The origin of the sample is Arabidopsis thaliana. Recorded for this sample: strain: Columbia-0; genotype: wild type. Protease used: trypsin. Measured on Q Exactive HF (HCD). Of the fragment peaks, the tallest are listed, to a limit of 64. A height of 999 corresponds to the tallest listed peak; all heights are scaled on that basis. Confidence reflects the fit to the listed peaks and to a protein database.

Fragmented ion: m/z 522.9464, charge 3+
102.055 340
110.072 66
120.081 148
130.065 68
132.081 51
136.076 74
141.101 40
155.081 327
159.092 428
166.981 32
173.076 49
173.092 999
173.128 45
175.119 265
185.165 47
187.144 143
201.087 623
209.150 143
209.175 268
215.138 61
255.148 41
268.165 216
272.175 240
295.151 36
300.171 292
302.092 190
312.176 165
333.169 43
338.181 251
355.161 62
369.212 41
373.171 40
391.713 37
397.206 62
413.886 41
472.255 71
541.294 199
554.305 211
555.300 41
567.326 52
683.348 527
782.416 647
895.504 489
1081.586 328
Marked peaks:
y1 175.119
y2 312.176
y4 554.305
y5 683.348
y6 782.416
y6^2+ 391.713
y7 895.504
y8 1081.586
y8^2+ 541.294
b2 201.087
b4 373.171
y2-17 295.151
y5-18^2+ 333.169
b4-18 355.161
a2 173.092
internal TI-28 187.144
internal TI 215.138
internal IW-28 272.175
internal IW 300.171
internal ATIW 472.255
E immonium 102.055
H immonium 110.072
W immonium 159.092
Peptide call: AEATIWLVEEIHR - 99%
Modifications: none
Molecular formula: C71H111N19O21
Theoretical neutral mass: 1565.8202 Da
Precursor mass error: -1.8 ppm
Intensity explained: 74%
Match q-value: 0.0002
Neutral mass: 1565.817 Da